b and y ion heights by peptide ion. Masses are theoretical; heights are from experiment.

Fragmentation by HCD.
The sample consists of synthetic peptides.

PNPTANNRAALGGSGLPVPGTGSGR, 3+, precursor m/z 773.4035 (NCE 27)
[212.10, 41] = b2
[316.16, 14] = y7^2
[410.20, 1] = b4
[414.22, 9] = y9^2
[470.76, 1] = y10^2
[481.24, 1] = b5
[504.25, 1] = b10^2
[534.26, 2] = y6
[560.80, 3] = b11^2
[589.31, 1] = b12^2
[617.82, 2] = b13^2
[631.32, 50] = y7
[661.33, 3] = b14^2
[689.84, 14] = b15^2
[730.38, 4] = y8
[746.39, 21] = b16^2
[794.91, 3] = b17^2
[827.44, 82] = y9
[844.45, 6] = b18^2
[919.48, 6] = y20^2
[940.52, 2] = y10
[955.00, 6] = y21^2
[997.54, 4] = y11
[1005.53, 4] = y22^2
[1007.50, 2] = b10
[1054.05, 100] = y23^2
[1084.57, 2] = y12
[1111.08, 7] = y24^2
[1120.59, 2] = b11
[1141.60, 1] = y13
[1198.62, 4] = y14
[1378.68, 3] = b15
[1491.77, 9] = b16

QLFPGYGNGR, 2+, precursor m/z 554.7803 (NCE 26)
[242.15, 24] = b2
[360.67, 55] = y7^2
[389.22, 26] = b3
[403.20, 8] = y4
[434.21, 19] = y8^2
[566.27, 4] = y5
[623.29, 9] = y6
[720.34, 100] = y7
[867.41, 34] = y8
[980.49, 2] = y9

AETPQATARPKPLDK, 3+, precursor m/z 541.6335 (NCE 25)
[147.11, 2] = y1
[201.09, 42] = b2
[302.13, 17] = b3
[472.28, 2] = y4
[513.31, 2] = y9^2
[548.83, 3] = y10^2
[612.86, 6] = y11^2
[661.38, 100] = y12^2
[711.91, 80] = y13^2
[738.89, 3] = b14^2
[776.43, 5] = y14^2

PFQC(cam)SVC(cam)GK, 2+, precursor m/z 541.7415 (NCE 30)
[147.11, 31] = y1
[204.13, 39] = y2
[245.13, 60] = b2
[364.16, 68] = y3
[373.19, 35] = b3
[419.68, 7] = y7^2
[463.23, 15] = y4
[493.22, 7] = y8^2
[550.27, 31] = y5
[710.30, 87] = y6
[838.35, 77] = y7
[985.42, 100] = y8

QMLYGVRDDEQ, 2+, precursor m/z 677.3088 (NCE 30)
[147.08, 42] = y1
[260.11, 43] = b2
[276.12, 2] = y2
[373.19, 33] = b3
[491.22, 10] = y8^2
[547.76, 2] = y9^2
[604.27, 5] = b10^2
[662.27, 27] = y5
[761.34, 13] = y6
[818.36, 100] = y7
[981.43, 95] = y8
[1078.50, 5] = b9
[1094.51, 78] = y9
[1207.54, 7] = b10
[1225.55, 10] = y10

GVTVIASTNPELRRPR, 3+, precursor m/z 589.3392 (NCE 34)
[157.10, 10] = b2
[175.12, 2] = y1
[258.14, 20] = b3
[272.17, 5] = y2
[349.23, 3] = y5^2
[357.21, 6] = b4
[428.27, 1] = y3
[462.28, 2] = y7^2
[519.30, 2] = y8^2
[569.83, 7] = y9^2
[613.34, 30] = y10^2
[648.86, 89] = y11^2
[705.40, 100] = y12^2
[754.94, 23] = y13^2
[796.45, 3] = b15^2
[805.46, 24] = y14^2

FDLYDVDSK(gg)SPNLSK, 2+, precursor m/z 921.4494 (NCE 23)
[147.11, 6] = y1
[234.14, 26] = y2
[263.10, 13] = b2
[347.23, 6] = y3
[376.19, 46] = b3
[539.25, 19] = b4
[558.32, 65] = y5
[594.81, 3] = y10^2
[645.36, 67] = y6
[652.33, 11] = y11^2
[654.28, 32] = b5
[733.86, 48] = y12^2
[753.35, 29] = b6
[790.40, 62] = y13^2
[847.92, 11] = y14^2
[868.37, 30] = b7
[887.49, 22] = y7
[955.40, 7] = b8
[974.53, 51] = y8
[1089.55, 100] = y9
[1188.62, 39] = y10
[1197.54, 26] = b9
[1284.57, 31] = b10
[1303.65, 68] = y11
[1466.71, 19] = y12
[1495.67, 4] = b12
[1579.80, 3] = y13
[1608.75, 12] = b13

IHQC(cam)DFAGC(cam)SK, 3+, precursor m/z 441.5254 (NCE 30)
[147.11, 8] = y1
[234.14, 27] = y2
[251.15, 24] = b2
[261.62, 5] = y5^2
[270.12, 4] = b4^2
[327.64, 15] = b5^2
[335.15, 1] = y6^2
[379.21, 19] = b3
[394.18, 11] = y3
[401.17, 1] = b6^2
[451.20, 98] = y4
[522.23, 100] = y5
[539.24, 10] = b4
[654.27, 65] = b5
[669.30, 17] = y6
[784.33, 4] = y7
[801.33, 14] = b6

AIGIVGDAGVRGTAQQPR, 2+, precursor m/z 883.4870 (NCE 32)
[175.12, 3] = y1
[185.13, 3] = b2
[242.15, 10] = b3
[272.17, 7] = y2
[355.23, 6] = b4
[400.23, 2] = y3
[454.30, 2] = b5
[528.29, 1] = y4
[535.30, 2] = y10^2
[570.82, 100] = y11^2
[599.33, 1] = y5
[628.33, 3] = y12^2
[656.84, 2] = y13^2
[706.37, 2] = y14^2
[757.40, 7] = y7
[762.92, 1] = y15^2
[791.43, 2] = y16^2
[853.48, 1] = b10
[1009.58, 2] = b11
[1140.62, 1] = y11
[1366.74, 2] = b15
[1494.80, 5] = b16